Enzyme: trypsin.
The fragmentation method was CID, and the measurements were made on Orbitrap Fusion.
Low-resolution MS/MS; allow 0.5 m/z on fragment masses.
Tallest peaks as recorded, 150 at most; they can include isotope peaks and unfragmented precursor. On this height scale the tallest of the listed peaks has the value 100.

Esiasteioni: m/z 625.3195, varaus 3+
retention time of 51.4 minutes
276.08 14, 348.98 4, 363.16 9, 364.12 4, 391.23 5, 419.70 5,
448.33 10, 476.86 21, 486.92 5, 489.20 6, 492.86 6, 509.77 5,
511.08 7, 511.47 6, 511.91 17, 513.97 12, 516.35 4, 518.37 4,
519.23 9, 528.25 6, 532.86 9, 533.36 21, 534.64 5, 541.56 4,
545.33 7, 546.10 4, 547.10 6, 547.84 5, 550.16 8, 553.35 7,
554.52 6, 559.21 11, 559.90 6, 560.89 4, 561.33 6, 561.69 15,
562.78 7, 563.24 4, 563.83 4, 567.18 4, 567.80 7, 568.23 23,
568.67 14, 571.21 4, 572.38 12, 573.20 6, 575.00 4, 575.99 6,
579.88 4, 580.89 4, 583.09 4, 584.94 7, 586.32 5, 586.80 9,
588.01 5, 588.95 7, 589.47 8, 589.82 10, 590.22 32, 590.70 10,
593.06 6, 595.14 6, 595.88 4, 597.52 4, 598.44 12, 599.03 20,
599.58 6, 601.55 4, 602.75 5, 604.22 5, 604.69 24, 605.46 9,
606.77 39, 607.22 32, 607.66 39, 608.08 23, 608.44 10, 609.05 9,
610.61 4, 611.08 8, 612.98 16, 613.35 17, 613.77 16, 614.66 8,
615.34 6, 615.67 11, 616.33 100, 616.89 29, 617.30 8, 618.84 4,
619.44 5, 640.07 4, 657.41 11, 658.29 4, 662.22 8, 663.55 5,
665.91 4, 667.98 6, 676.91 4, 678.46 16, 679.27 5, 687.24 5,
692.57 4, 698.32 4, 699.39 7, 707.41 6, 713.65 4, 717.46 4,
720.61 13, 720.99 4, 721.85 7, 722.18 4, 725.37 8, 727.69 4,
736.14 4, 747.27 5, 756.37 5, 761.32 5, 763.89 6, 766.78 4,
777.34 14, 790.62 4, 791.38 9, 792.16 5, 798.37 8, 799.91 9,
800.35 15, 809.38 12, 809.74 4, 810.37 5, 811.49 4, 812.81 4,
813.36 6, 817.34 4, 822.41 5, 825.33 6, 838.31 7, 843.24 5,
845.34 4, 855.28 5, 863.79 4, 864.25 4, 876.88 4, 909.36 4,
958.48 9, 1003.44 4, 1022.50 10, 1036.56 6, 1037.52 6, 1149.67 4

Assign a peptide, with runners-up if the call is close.
C(cam)RGDHVLGGLFTGIDTR
Est. probability: 99%

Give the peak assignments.
276.08 [y2], 363.16 [b6^2+], 391.23 [y3], 448.33 [b8^2+], 476.86 [b9^2+], 489.20 [b4], 519.23 [y10^2+], 533.36 [b10^2+], 561.33 [y5], 606.77 [b11^2+], 616.33 [y12-18^2+ or y12-17^2+], 657.41 [b12^2+], 725.37 [b6], 800.35 [b15^2+], 809.38 [y7], 838.31 [b7], 1036.56 [y10], 1149.67 [y11]

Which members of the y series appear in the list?
y2, y3, y5, y7, y10 and y11.

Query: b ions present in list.
b4, b6, b7, b8, b9, b10, b11, b12 and b15.

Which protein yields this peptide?
2-isopropylmalate synthase 1, chloroplastic (IPMS1, Q9LPR4), residues 343 to 359 (shared; other genes: 7).